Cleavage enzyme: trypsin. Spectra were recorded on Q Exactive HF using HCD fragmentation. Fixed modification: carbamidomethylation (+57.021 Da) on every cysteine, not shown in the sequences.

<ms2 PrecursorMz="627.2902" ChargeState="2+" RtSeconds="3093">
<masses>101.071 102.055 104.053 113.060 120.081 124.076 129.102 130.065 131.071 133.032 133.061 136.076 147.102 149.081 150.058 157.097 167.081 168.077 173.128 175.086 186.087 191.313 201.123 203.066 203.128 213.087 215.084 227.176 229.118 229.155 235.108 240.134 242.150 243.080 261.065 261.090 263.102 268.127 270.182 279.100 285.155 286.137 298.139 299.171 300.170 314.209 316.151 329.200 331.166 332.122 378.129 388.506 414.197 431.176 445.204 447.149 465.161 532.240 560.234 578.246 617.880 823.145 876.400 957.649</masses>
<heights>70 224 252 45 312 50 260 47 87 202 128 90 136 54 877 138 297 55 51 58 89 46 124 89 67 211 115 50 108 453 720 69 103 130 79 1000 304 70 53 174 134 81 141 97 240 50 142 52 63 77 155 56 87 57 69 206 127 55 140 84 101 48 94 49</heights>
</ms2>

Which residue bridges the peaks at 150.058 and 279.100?
The interval measures 129.042 and matches glutamate (E), residue mass 129.043.

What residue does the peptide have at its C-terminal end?
M = methionine.

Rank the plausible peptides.
#1 DFDSLLQGVEM | almost certain

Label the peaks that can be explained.
150.06 y1 | 279.10 y2 | 263.10 b2 | 378.13 b3 | 465.16 b4 | 578.25 b5 | 876.40 b8 | 261.09 y2-H2O | 447.15 b4-H2O | 560.23 b5-H2O | 235.11 a2 | 129.10 int(GV-CO) | 157.10 int(GV) | 173.13 int(SL-CO) | 186.09 int(QG) | 201.12 int(SL) | 203.07 int(DS) | 227.18 int(LL) | 229.12 int(VE) | 242.15 int(LQ) | 268.13 int(GVE-H2O) | 285.16 int(QGV) | 286.14 int(GVE) | 298.14 int(DSL-H2O) | 299.17 int(LQG) | 314.21 int(SLL) | 316.15 int(DSL) | 414.20 int(QGVE) | 101.07 imm(Q) | 102.06 imm(E) | 104.05 imm(M) | 120.08 imm(F)